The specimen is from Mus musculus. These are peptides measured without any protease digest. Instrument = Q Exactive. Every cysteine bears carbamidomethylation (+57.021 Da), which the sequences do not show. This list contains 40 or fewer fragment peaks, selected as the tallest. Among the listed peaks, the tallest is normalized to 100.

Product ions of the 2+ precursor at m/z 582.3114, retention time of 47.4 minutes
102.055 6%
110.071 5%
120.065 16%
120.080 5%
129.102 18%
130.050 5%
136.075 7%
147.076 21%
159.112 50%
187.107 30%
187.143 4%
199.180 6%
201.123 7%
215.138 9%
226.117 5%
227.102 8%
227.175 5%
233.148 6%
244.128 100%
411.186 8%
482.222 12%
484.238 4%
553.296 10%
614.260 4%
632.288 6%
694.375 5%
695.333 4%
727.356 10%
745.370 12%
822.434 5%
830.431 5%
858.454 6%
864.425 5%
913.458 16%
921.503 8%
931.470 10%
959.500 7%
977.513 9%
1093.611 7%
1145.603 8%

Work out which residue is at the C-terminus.
T = threonine.

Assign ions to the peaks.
{"y1": 120.065, "y2": 233.148, "y8": 864.425, "y9": 977.513, "b2": 187.107, "b8": 830.431, "b9": 931.470, "y1-H2O": 102.055, "y2-H2O": 215.138, "y9-H2O": 959.500, "b9-H2O": 913.458, "a2": 159.112}

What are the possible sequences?
1. SVIDKASETLT | 99%

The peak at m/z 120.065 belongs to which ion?
m/z 120.065 is due to y1, that is, the last residue (T), charge 1+.

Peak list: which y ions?
y1, y2, y8 and y9.

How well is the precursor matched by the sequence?
The computed m/z is 582.3113; the error is therefore +0.1 ppm.

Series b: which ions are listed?
b2, b8 and b9.